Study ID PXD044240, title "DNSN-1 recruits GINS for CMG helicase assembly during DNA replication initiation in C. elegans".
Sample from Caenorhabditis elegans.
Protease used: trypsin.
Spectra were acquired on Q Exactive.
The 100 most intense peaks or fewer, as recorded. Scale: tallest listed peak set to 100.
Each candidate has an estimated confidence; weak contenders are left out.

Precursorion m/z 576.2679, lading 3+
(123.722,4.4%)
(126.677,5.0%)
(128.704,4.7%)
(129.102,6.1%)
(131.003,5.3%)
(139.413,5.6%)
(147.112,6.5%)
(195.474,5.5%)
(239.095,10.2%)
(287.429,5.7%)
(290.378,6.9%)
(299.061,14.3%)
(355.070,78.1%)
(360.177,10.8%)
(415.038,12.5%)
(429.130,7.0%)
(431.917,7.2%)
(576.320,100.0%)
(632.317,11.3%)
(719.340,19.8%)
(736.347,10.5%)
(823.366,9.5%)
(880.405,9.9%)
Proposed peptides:
- SNGPHGSVSGQSSGFGHK - 90%
Molecular formula: C71H107N25O26; Calculated mass: 1725.7819 Da; Explained intensity: 24%; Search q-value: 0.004; Organism: Homo sapiens; Peptide ends: one end was not made by the enzyme
Assignments: y1-H2O 129.102; y1 147.112; y7++ 360.177; y6 632.317; y7 719.340; b8 736.347; b9 823.366; b10 880.405